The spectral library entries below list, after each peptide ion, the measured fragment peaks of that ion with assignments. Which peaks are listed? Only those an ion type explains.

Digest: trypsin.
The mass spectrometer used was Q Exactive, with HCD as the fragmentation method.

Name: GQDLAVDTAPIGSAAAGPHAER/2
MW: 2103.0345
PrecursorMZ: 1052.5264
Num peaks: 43
175.122 4 y1+
300.155 7 int. DLA
301.114 12 b3+
304.161 3 y2+
375.198 4 y3+
386.204 3 a4+
399.223 5 int. DLAV
414.197 4 b4+
457.240 5 a5+
485.234 12 b5+
566.292 2 b6-H2O+
567.278 2 b6-NH3+
584.303 9 b6+
609.310 6 y5+
617.319 5 y13++
666.332 12 y6+
699.329 5 b7+
703.362 2 y15++
737.369 8 y7+
760.875 2 y16++
782.369 3 b8-H2O+
800.377 5 b8+
808.402 7 y8+
810.406 4 y17++
845.927 4 y18++
853.404 9 b9-H2O+
854.394 4 b9-NH3+
871.413 13 b9+
879.442 5 y9+
902.468 4 y19++
959.986 3 y20++
966.474 5 y10+
1023.495 17 y11+
1043.520 8 precursor-H2O++
1136.576 3 y12+
1233.632 100 y13+
1304.668 21 y14+
1405.718 20 y15+
1502.734 2 y16-H2O+
1520.744 33 y16+
1619.809 15 y17+
1690.850 6 y18+
1929.942 2 b21+
Confidence: 99%

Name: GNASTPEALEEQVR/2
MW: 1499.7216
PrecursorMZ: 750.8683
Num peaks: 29
155.045 3 b2-NH3+
159.076 2 int. AS
171.112 5 int. TP-CO
172.071 25 b2+
175.119 7 y1+
199.108 6 int. TP
215.114 2 a3+
227.102 4 int. PE
243.109 20 b3+
298.140 3 int. PEA
312.129 5 b4-H2O+
330.141 4 b4+
402.246 3 y3+
413.178 14 b5-H2O+
414.164 4 b5-NH3+
431.188 5 b5+
531.287 6 y4+
535.777 27 y9++
577.297 3 y10-H2O++
577.800 3 y10-H2O++ iso1
586.301 5 y10++
660.331 11 y5+
741.868 3 precursor-H2O++
773.415 10 y6+
844.452 11 y7+
973.498 5 y8+
1070.546 100 y9+
1171.593 11 y10+
1258.629 10 y11+
Confidence: 99%